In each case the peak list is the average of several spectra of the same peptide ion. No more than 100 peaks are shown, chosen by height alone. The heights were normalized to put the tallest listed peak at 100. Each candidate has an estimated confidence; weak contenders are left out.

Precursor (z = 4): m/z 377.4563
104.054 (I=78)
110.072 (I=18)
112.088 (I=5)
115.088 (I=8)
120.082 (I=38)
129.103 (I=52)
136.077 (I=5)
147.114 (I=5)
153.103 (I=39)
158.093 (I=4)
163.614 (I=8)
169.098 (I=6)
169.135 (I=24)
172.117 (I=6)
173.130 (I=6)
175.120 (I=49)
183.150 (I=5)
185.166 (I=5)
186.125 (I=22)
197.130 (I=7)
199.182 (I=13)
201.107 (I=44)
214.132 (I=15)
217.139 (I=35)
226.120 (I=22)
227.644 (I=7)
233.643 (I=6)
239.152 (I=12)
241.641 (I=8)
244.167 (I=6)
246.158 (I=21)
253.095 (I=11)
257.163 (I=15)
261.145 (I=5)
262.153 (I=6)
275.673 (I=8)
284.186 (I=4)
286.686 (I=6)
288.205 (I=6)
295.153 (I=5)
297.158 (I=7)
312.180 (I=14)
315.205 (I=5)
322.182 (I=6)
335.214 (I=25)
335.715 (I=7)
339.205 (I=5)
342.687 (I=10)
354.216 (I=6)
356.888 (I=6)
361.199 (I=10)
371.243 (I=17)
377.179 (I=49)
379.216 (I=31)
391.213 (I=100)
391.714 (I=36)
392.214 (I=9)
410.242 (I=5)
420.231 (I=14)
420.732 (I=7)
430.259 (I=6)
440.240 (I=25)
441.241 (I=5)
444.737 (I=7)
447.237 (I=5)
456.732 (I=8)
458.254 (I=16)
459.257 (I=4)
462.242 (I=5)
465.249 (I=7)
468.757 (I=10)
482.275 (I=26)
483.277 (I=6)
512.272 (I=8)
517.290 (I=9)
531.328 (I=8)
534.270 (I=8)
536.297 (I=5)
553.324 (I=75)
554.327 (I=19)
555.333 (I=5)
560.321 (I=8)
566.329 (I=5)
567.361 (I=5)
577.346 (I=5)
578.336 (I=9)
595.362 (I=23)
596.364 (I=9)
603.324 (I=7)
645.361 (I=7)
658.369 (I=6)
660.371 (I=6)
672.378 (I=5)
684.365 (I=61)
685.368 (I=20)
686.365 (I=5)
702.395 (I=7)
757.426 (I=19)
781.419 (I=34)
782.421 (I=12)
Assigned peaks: 175.120 (y1 +R), 312.180 (y2 +H), 440.240 (y3 +Q), 553.324 (y4 +L), 684.365 (y5 +M), 342.687 (y5^2), 781.419 (y6 +P), 391.213 (y6^2), 261.145 (y6^3), 456.732 (y7^2 +M), 186.125 (b2 +GK), 257.163 (b3 +A), 354.216 (b4 +P), 482.275 (b5 +Q), 241.641 (b5^2), 595.362 (b6 +I), 158.093 (y1-17), 295.153 (y2-17), 536.297 (y4-17), 169.098 (b2-17), 239.152 (b3-18), 120.082 (b3-18^2), 465.249 (b5-17), 577.346 (b6-18), 578.336 (b6-17), 567.361 (a6), 226.120 (PQ internal), 297.158 (APQ internal), 339.205 (PQI internal), 379.216 (LQH internal), 410.242 (APQI internal), 104.054 (imm(M)), 110.072 (imm(H)), 112.088 (imm(R-17)), 391.714 (y6^2 isotope), 392.214 (y6^2 2nd isotope), 441.241 (y3 isotope), 483.277 (b5 isotope), 554.327 (y4 isotope), 555.333 (y4 2nd isotope), 596.364 (b6 isotope), 685.368 (y5 isotope), 686.365 (y5 2nd isotope), 782.421 (y6 isotope)
Leading candidate: GKAPQIMPMLQHR (99%)
Modifications: none
Stretches of unproven order: G1-K2

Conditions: Derived from Escherichia coli. The experiment used HCD for fragmentation.